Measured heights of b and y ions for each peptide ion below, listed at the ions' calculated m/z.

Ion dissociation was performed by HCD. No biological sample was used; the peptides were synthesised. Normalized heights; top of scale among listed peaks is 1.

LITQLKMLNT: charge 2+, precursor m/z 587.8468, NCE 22
  120.066 [0.090] <y1>
  227.175 [0.450] <b2>
  234.108 [0.190] <y2>
  328.223 [0.100] <b3>
  347.193 [0.030] <y3>
  424.239 [0.020] <y7²⁺>
  456.282 [0.090] <b4>
  471.296 [0.020] <b8²⁺>
  474.763 [0.370] <y8²⁺>
  478.233 [0.020] <y4>
  528.318 [0.140] <b9²⁺>
  531.305 [0.040] <y9²⁺>
  569.366 [0.110] <b5>
  606.328 [0.200] <y5>
  697.461 [0.020] <b6>
  719.412 [0.220] <y6>
  828.501 [0.080] <b7>
  847.471 [0.130] <y7>
  941.585 [0.340] <b8>
  948.518 [1.000] <y8>
  1055.628 [0.100] <b9>
  1061.602 [0.040] <y9>

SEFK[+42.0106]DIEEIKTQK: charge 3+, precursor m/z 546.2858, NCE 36
  147.113 [0.350] <y1>
  217.082 [1.000] <b2>
  275.171 [0.140] <y2>
  309.203 [0.100] <y5²⁺>
  376.219 [0.820] <y3>
  438.245 [0.190] <y7²⁺>
  494.787 [0.140] <y8²⁺>
  504.314 [0.820] <y4>
  534.256 [0.040] <b4>
  552.301 [0.330] <y9²⁺>
  617.398 [0.460] <y5>
  637.354 [0.490] <y10²⁺>
  649.283 [0.090] <b5>
  710.888 [0.200] <y11²⁺>
  746.441 [0.560] <y6>
  875.483 [0.880] <y7>
  988.567 [0.400] <y8>
  1103.594 [0.800] <y9>
  1273.700 [0.050] <y10>

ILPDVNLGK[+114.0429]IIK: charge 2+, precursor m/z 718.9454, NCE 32
  147.113 [0.090] <y1>
  227.175 [0.110] <b2>
  260.197 [0.060] <y2>
  373.281 [0.040] <y3>
  499.821 [0.020] <y8²⁺>
  557.335 [0.010] <y9²⁺>
  605.861 [1.000] <y10²⁺>
  615.419 [0.040] <y4>
  662.403 [0.070] <y11²⁺>
  672.440 [0.290] <y5>
  785.524 [0.140] <y6>
  899.567 [0.280] <y7>
  998.636 [0.200] <y8>
  1064.610 [0.090] <b9>
  1113.663 [0.170] <y9>
  1210.715 [0.460] <y10>

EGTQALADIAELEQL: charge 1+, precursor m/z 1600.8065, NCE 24
  671.336 [0.120] <b7>
  786.363 [0.260] <b8>
  815.451 [0.110] <y7>
  899.447 [0.720] <b9>
  930.478 [0.100] <y8>
  970.484 [0.430] <b10>
  1001.515 [0.210] <y9>
  1099.527 [0.850] <b11>
  1114.599 [0.080] <y10>
  1212.611 [0.900] <b12>
  1341.653 [1.000] <b13>
  1469.712 [0.770] <b14>

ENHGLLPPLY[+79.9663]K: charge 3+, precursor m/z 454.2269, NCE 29
  147.113 [0.050] <y1>
  300.643 [0.100] <y4²⁺>
  349.170 [0.780] <y5²⁺>
  381.152 [0.050] <b3>
  381.201 [0.010] <b7²⁺>
  390.142 [0.220] <y2>
  438.173 [0.150] <b4>
  503.227 [0.150] <y3>
  551.257 [0.410] <b5>
  600.279 [1.000] <y4>
  616.315 [0.020] <y10²⁺>
  664.341 [0.310] <b6>
  697.332 [0.430] <y5>

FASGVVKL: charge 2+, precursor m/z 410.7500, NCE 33
  132.102 [0.080] <y1>
  219.113 [0.510] <b2>
  260.197 [1.000] <y2>
  359.265 [0.330] <y3>
  458.334 [0.030] <y4>
  462.235 [0.050] <b5>
  515.355 [0.130] <y5>
  602.387 [0.510] <y6>
  673.424 [0.260] <y7>

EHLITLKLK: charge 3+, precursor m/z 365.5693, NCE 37
  147.113 [0.479] <y1>
  260.197 [0.604] <y2>
  267.109 [1.000] <b2>
  380.193 [0.854] <b3>
  388.292 [0.312] <y3>
  493.277 [0.042] <b4>
  501.376 [0.104] <y4>
  602.424 [0.104] <y5>

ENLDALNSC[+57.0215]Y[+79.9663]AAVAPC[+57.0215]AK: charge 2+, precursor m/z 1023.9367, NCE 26
  244.093 [0.100] <b2>
  357.177 [0.080] <b3>
  378.181 [0.040] <y3>
  472.204 [0.070] <b4>
  475.233 [1.000] <y4>
  543.241 [0.110] <b5>
  546.270 [0.780] <y5>
  645.339 [0.120] <y6>
  656.325 [0.140] <b6>
  716.376 [0.100] <y7>
  770.368 [0.030] <b7>
  787.413 [0.090] <y8>
  788.338 [0.030] <y14²⁺>
  1030.443 [0.090] <y9>
  1190.473 [0.100] <y10>
  1260.460 [0.020] <b10>
  1277.505 [0.310] <y11>
  1391.548 [0.350] <y12>
  1501.603 [0.100] <b13>
  1504.632 [0.130] <y13>
  1572.640 [0.030] <b14>
  1690.696 [0.030] <y15>